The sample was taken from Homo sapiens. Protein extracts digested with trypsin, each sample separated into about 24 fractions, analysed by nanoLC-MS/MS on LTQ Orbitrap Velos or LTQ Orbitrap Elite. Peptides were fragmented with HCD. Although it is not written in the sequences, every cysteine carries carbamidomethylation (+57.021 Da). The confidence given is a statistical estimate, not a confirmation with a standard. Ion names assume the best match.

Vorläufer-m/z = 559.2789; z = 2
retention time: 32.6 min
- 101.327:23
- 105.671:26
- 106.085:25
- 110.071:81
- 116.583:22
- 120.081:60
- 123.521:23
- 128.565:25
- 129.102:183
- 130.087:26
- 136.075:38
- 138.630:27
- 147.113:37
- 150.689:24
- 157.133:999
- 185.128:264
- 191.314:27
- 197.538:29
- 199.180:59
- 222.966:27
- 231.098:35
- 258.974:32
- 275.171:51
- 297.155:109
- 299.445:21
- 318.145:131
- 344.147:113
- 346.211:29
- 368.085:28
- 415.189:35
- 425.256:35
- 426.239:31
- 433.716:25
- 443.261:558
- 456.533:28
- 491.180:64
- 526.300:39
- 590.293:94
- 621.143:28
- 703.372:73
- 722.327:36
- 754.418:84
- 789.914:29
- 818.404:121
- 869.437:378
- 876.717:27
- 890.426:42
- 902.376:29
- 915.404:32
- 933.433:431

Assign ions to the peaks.
147.113 = y1 +K, 275.171 = y2 +Q, 346.211 = y3 +A, 443.261 = y4 +P, 590.293 = y5 +M[+15.9949], 703.372 = y6 +L, 818.404 = y7 +D, 933.433 = y8 +D, 185.128 = b2 +AI, 415.189 = b4 +DD, 129.102 = y1-H2O, 130.087 = y1-NH3, 426.239 = y4-NH3, 526.300 = y5-CH4SO, 869.437 = y8-CH4SO, 157.133 = a2, 297.155 = PAQ internal, 344.147 = IDD internal, 491.180 = DDLM[+15.9949] internal

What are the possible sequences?
AIDDLM[+15.9949]PAQK
P(correct): 99%

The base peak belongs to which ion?
For m/z 157.133, the assignment is a2: the first 2 residues (AI), charge 1+, minus CO.

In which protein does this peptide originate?
Creatine kinase B-type (CKB, P12277), residues 372 to 381.

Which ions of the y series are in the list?
y1, y2, y3, y4, y5, y6, y7 and y8.